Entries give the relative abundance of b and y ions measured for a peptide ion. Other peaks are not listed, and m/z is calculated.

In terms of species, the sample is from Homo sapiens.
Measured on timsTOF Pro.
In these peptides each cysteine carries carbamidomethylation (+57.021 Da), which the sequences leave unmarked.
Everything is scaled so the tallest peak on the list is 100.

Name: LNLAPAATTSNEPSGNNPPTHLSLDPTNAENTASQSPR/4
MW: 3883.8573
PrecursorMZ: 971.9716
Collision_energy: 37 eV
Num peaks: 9
341.218 77 b3
359.204 100 y3
412.255 76 b4
574.294 49 y5
580.345 38 b6
645.331 50 y6
746.379 63 y7
1054.553 67 b11
1448.707 8 b29^2+

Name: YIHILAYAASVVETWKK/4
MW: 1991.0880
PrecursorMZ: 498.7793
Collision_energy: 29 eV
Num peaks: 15
414.214 68 b3
461.287 63 y3
488.777 69 y8^2+
524.295 80 y9^2+
527.298 57 b4
562.335 60 y4
640.382 92 b5
641.346 76 y11^2+
691.377 43 y5
711.419 100 b6
790.446 79 y6
874.482 53 b7
889.514 57 y7
976.546 63 y8
1103.588 8 b10

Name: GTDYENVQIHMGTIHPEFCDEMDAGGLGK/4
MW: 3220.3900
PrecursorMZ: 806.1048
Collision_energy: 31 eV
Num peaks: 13
274.103 50 b3
431.261 72 y5
437.167 93 b4
566.209 65 b5
617.325 83 y7
680.252 51 b6
748.366 54 y8
763.319 100 y14^2+
831.848 86 y15^2+
877.408 44 y9
967.425 80 y18^2+
1152.466 35 y11
1299.534 22 y12

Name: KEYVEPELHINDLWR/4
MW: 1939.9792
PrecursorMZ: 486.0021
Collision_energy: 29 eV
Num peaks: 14
258.145 33 b2
361.198 11 y2
421.208 36 b3
474.282 51 y3
477.251 100 y7^2+
520.277 40 b4
589.309 31 y4
598.315 5 y9^2+
646.841 43 y10^2+
649.319 16 b5
703.352 50 y5
816.436 48 y6
953.495 29 y7
1195.622 26 y9

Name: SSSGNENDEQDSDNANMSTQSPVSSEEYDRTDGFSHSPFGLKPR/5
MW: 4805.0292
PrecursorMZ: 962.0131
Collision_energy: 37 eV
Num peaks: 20
400.267 76 y3
433.168 96 b5
513.351 62 y4
519.796 31 y9^2+
562.210 87 b6
665.357 57 y12^2+
676.253 73 b7
791.280 41 b8
814.493 21 y7
901.525 55 y8
920.323 82 b9
990.490 45 y17^2+
1048.381 41 b10
1119.532 100 y19^2+
1206.564 51 y21^2+
1256.099 78 y22^2+
1304.625 79 y23^2+
1348.141 63 y24^2+
1365.467 23 b13
1479.510 20 b14

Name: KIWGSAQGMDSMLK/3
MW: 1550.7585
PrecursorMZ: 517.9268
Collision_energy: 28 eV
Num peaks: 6
391.237 89 y3
478.269 100 y4
485.287 93 b4
593.296 83 y5
643.356 79 b6
781.358 100 y7

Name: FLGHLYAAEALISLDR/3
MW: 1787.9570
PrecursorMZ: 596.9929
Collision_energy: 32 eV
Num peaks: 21
290.146 11 y2
366.197 27 b6^2+
401.716 34 b7^2+
403.230 17 y3
437.235 26 b8^2+
455.240 33 b4
490.262 100 y4
501.756 26 b9^2+
537.274 20 b10^2+
568.324 14 b5
603.346 47 y5
611.327 19 y11^2+
650.358 6 b12^2+
716.430 21 y6
731.388 35 b6
787.467 18 y7
802.425 16 b7
873.462 8 b8
1002.504 18 b9
1073.542 16 b10
1186.625 13 b11

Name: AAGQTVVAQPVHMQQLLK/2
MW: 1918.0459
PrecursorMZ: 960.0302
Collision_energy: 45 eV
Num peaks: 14
328.162 100 b4
429.209 33 b5
501.340 70 y4
528.278 40 b6
627.346 59 b7
629.398 33 y5
698.383 63 b8
760.439 15 y6
826.442 55 b9
897.497 26 y7
1093.619 18 y9
1221.677 15 y10
1292.714 73 y11
1391.783 40 y12

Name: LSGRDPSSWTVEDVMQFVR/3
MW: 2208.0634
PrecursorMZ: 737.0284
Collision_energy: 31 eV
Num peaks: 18
414.246 28 b4
421.256 54 y3
529.273 25 b5
544.262 53 b10^2+
549.314 75 y4
561.784 56 y9^2+
612.308 32 y10^2+
680.355 25 y5
713.358 33 b7
765.365 42 b14^2+
779.423 100 y6
800.390 43 b8
894.450 48 y7
894.915 23 b16^2+
986.469 52 b9
1023.493 18 y8
1122.561 38 y9
1583.752 5 y13

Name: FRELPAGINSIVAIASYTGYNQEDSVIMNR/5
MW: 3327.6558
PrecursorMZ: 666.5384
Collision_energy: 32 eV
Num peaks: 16
420.202 59 y3
533.286 100 y4
543.291 48 b10^2+
546.303 42 b4
599.833 40 b11^2+
632.355 54 y5
649.367 40 b12^2+
684.885 82 b13^2+
719.387 25 y6
763.849 54 y13^2+
771.415 75 b7
834.414 68 y7
884.499 75 b8
963.456 46 y8
1198.658 8 b11
1368.621 76 y11